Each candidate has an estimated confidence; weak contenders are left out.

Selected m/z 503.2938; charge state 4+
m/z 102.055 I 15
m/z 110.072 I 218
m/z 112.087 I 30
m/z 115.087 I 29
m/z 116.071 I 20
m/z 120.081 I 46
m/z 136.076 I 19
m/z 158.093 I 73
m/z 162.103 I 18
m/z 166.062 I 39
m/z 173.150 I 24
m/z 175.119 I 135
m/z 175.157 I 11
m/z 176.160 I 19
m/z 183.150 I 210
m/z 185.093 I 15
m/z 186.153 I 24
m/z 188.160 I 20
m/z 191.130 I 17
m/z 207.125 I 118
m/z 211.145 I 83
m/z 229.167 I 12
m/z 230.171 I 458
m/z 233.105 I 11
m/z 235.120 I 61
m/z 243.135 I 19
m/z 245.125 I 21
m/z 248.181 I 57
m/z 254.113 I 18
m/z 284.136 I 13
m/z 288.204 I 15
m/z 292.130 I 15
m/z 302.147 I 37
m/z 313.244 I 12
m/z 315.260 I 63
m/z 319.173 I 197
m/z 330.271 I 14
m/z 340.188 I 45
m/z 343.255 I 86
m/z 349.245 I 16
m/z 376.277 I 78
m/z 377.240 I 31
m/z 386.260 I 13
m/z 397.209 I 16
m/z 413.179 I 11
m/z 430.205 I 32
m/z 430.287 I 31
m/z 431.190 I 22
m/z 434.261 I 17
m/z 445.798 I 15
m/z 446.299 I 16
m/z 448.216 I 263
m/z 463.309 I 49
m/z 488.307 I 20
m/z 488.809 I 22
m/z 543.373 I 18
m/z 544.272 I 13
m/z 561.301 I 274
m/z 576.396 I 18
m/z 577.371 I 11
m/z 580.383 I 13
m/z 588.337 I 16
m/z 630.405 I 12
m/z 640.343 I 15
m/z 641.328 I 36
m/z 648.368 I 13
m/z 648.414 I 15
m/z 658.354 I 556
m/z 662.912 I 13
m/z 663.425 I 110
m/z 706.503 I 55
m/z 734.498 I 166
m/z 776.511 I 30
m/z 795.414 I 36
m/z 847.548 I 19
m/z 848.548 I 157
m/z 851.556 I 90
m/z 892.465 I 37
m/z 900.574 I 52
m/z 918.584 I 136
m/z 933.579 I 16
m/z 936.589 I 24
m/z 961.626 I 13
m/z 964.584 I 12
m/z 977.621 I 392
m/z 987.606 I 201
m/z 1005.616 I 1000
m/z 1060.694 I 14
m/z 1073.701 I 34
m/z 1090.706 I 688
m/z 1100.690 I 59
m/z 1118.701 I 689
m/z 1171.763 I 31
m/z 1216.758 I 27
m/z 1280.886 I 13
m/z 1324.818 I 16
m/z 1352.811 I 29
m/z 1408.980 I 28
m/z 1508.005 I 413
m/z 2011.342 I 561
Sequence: (+229.16)-FK(+229.16)PSSLPHPLEGSR [99%]
Modified residues: a TMT 6/10/11-plex tag on the N-terminus and a TMT 6/10/11-plex tag on K2 | Calculated mass: 2009.1464 Da | Intensity explained: 72% | Backbone bonds with an ion: 11 of 13 | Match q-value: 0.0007 | From protein: Opioid growth factor receptor (OGFR, Q9NZT2) | Taxon: Homo sapiens | Residues whose order the peaks leave open: P3-S4, G12-S13
Labelled peaks:
- 175.12: y1+
- 319.17: y3+
- 448.22: y4+
- 561.30: y5+
- 658.35: y6+
- 795.41: y7+
- 892.47: y8+
- 377.24: b1+
- 734.50: b2+
- 918.58: b4+
- 1005.62: b5+
- 1118.70: b6+
- 1352.81: b8+
- 158.09: y1-NH3+
- 245.13: y2-NH3+
- 302.15: y3-NH3+
- 430.21: y4-H2O+
- 431.19: y4-NH3+
- 544.27: y5-NH3+
- 640.34: y6-H2O+
- 641.33: y6-NH3+
- 900.57: b4-H2O+
- 987.61: b5-H2O+
- 1100.69: b6-H2O+
- 349.25: a1+
- 706.50: a2+
- 977.62: a5+
- 1090.71: a6+
- 1324.82: a8+
- 183.15: internal-LP-CO
- 185.09: internal-PS
- 207.13: internal-PH-CO
- 211.15: internal-LP
- 235.12: internal-PH
- 243.14: internal-LE
- 340.19: internal-PLE
- 397.21: internal-PLEG
- 102.06: imm(E)
- 110.07: imm(H)
- 112.09: imm(R-NH3)
- 120.08: imm(F)
- 230.17: tag ion

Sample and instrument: The sample originates from Homo sapiens. The digesting enzyme was trypsin. These spectra were measured on Q Exactive HF-X. Fragment peaks have been charge-reduced to 1+ wherever their charge could be determined.